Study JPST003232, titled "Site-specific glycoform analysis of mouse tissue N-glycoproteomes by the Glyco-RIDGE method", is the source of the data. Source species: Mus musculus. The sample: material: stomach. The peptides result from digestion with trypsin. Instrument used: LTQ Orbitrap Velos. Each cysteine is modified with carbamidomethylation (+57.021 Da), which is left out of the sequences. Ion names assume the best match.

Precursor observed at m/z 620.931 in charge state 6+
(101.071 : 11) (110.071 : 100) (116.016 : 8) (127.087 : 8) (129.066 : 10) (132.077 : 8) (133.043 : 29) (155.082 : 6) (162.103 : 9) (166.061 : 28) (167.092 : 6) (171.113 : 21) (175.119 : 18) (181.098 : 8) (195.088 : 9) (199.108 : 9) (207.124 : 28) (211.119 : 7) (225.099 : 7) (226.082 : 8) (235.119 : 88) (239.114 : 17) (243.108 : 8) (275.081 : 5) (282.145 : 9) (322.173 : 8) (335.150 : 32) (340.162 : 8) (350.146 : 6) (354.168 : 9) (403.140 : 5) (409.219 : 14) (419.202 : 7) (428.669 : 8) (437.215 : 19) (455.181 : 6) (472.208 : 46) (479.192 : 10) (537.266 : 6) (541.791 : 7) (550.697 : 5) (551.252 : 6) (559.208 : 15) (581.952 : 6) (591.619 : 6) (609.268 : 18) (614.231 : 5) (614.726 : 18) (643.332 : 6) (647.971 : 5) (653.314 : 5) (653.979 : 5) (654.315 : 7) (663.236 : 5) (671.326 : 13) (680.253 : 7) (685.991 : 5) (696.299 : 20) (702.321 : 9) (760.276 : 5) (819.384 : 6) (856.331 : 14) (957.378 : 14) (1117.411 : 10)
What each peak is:
H immonium	110.071
int. HP	235.119
y3	472.208
y2	335.150
C(cam) immonium	133.043
int. HP-CO	207.124
a2	171.113
y5	696.299
b4	437.215
y4	609.268
y1	175.119
y9-NH3^2	614.726
int. TH	239.114
y8^2	559.208
y7	957.378
a4	409.219
y6	856.331
b6	671.326
Q immonium	101.071
y8	1117.411
y7^2	479.192
b2	199.108
b3-H2O	282.145
int. NQ	243.108
b2-H2O	181.098
y6^2	428.669
int. TTH	340.162
int. HS	225.099
b18^3 iso1	654.315
int. TH-CO	211.119
b4-H2O	419.202
y10^2	680.253
y3-NH3	455.181
a6	643.332
y9-H2O^2	614.231
y11^2	760.276
int. NQC	403.140
y8-NH3^2	550.697
b18^3	653.979
int. CN	275.081
b6-H2O	653.314
Assignment: PTTHPHPHSSSRPQSHTSNQCNQCTCSHHCR
Probability correct: 90%
Molecular formula: C145H222N58O51S4; Matched intensity: 79%; Bonds covered: 14 of 30; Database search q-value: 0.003; Protein: Nuclear transition protein 2 (Tnp2, P11378); Neutral mass: 3719.542 Da; Termini: one end was not made by the enzyme; Residues the ladder does not order: P1-T2, T3-H4, P5-H6, P7-S18, N19-Q20, N22-Q23